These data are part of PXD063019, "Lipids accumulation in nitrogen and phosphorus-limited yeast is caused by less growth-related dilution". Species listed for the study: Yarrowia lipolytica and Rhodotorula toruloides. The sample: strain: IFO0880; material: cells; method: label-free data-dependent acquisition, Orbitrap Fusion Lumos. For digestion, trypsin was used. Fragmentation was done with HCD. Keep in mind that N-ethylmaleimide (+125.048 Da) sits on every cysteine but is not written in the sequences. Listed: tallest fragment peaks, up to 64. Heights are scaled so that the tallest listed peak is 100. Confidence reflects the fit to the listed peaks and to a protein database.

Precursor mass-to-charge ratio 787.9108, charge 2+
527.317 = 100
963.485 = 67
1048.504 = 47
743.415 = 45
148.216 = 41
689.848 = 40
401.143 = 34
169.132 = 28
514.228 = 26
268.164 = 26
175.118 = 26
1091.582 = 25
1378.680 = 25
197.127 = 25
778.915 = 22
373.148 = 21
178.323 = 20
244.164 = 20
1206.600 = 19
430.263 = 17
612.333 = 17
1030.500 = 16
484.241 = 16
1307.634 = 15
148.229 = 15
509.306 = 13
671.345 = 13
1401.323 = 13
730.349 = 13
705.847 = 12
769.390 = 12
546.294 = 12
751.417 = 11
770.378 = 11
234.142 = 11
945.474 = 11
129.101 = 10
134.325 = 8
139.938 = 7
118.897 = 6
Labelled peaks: {"y5": 527.317, "y9": 963.485, "b10": 1048.504, "y13++": 689.848, "a2": 169.132, "b3": 268.164, "y10": 1091.582, "y13": 1378.680, "b2": 197.127, "parent-H2O++": 778.915, "y11": 1206.600, "y4": 430.263, "b6": 612.333, "b10-H2O": 1030.500, "b5": 484.241, "y12": 1307.634, "y5-H2O": 509.306, "b13++": 671.345, "b14-H2O++": 705.847, "y10++": 546.294, "y7": 751.417, "y2": 234.142, "y9-H2O": 945.474, "y1-H2O": 129.101}
Matches: {"PVATDKPDSHPPVSK": "99%"}
Mods: none; Matched intensity: 65%; Bonds covered: 9 of 14; Neutral mass: 1573.807 Da; Residues the ladder does not order: P1-V2, P7-D8, S9-H10, P12-V13, S14-K15